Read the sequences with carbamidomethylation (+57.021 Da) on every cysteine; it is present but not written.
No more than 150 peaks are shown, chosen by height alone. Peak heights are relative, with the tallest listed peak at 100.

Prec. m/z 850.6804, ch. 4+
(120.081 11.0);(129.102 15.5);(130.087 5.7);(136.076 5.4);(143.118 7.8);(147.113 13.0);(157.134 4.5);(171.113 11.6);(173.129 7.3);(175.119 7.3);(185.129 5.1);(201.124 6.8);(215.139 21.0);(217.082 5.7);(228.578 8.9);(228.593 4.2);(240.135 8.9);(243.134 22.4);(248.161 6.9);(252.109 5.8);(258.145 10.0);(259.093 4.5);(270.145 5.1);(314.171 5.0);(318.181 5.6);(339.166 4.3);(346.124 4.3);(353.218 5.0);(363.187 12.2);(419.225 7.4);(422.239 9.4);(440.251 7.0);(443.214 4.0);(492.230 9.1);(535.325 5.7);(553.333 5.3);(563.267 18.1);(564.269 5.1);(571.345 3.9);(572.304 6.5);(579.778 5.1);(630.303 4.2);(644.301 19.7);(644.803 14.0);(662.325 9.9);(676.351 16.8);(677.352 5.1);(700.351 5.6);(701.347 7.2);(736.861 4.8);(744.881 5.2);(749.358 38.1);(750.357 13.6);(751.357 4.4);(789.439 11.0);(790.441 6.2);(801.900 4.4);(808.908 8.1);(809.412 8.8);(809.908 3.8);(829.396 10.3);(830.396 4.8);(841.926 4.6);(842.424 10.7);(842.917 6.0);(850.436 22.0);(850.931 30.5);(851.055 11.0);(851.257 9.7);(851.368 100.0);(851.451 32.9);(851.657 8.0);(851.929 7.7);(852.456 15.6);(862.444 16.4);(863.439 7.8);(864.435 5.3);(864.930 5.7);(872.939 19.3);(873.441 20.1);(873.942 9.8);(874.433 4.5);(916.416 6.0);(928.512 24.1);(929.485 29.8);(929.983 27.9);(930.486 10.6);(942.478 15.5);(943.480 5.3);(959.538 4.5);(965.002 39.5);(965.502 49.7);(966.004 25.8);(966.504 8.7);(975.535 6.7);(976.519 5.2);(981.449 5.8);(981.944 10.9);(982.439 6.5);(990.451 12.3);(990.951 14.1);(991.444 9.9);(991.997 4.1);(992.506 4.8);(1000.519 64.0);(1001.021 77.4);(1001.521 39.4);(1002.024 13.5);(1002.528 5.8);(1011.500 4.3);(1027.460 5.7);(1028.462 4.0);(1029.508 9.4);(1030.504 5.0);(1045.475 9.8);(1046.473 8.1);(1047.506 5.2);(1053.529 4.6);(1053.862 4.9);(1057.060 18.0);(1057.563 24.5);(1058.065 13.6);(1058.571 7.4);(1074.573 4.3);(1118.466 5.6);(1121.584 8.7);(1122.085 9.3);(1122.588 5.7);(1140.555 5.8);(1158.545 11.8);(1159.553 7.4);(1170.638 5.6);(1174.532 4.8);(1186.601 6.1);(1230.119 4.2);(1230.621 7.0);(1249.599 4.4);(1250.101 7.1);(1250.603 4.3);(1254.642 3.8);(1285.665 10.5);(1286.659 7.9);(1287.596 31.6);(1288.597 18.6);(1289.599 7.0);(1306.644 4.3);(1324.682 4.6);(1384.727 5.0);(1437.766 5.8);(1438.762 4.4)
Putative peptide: LEAEKEELSEEIAALQQERDEGLLLAESEK, very high
Modified residues: none
Error: -0.5 ppm
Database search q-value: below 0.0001
Source protein: Rootletin (CROCC, Q5TZA2)
Residues: 1031-1060
Species: Homo sapiens
Neutral mass: 3398.692 Da
Residues whose order the peaks leave open: L1-E2, K5-E6, E18-E21, S28-E29
Fragment ions:
1001.021 y18(2+) iso1
1000.519 y18(2+)
965.502 y17(2+) iso1
965.002 y17(2+)
1001.521 a9
1287.596 b11
929.485 y16(2+)
929.983 y16(2+) iso1
966.004 y17(2+) iso2
1057.563 y19(2+) iso1
243.134 b2
215.139 a2
873.441 y15(2+) iso1
644.301 b11(2+)
872.939 y15(2+)
1288.597 b11 iso1
563.267 y5
1057.060 y19(2+)
676.351 y6
942.478 b8
129.102 y1-18
644.803 b11(2+) iso1
1058.065 y19(2+) iso2
147.113 y1
363.187 y3
1158.545 b10
171.113 int(GL)
789.439 y7
930.486 y16(2+) iso2
829.396 b7
258.145 y2-18
873.942 y15(2+) iso2
1029.508 b9
1122.085 y20(2+) iso1
492.230 y4
809.412 y14(2+) iso1
966.504 y17(2+) iso3
1121.584 y20(2+)
808.908 y14(2+)
143.118 int(GL-28)
1159.553 b10 iso1
1058.571 y19(2+) iso3
173.129 int(LS-28)
1250.101 b22(2+) iso1
1289.599 b11 iso2
201.124 int(LS)
790.441 y7 iso1
1002.528 a9 iso1
130.087 y1-17
217.082 int(SE)
1122.588 y20(2+) iso2
700.351 b6
943.480 b8 iso1
744.881 y13(2+)
185.129 int(IA)
579.778 b10(2+)
564.269 y5 iso1
677.352 y6 iso1
1030.504 b9 iso1
314.171 b3
830.396 b7 iso1
992.506 y18-17(2+) iso1
259.093 int(EE)
959.538 y9
157.134 int(IA-28)
1249.599 b22(2+)
1011.500 b9-18
346.124 int(SEE)
1250.603 b22(2+) iso2
991.997 y18-17(2+)
443.214 b4
809.908 y14(2+) iso2

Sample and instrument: The sample under study is from Homo sapiens. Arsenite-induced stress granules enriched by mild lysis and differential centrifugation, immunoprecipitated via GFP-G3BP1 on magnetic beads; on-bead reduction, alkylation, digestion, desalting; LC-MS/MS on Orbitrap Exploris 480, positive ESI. Conditions of this sample: material: stress granule immunoprecipitate; genotype: FUS wild type; treatment: anti-GFP pull-down (GFP-G3BP1); stress: sodium arsenite 0.5 mM. The protease here was trypsin. Peptides were fragmented with HCD and the spectra were recorded on Orbitrap Exploris 480.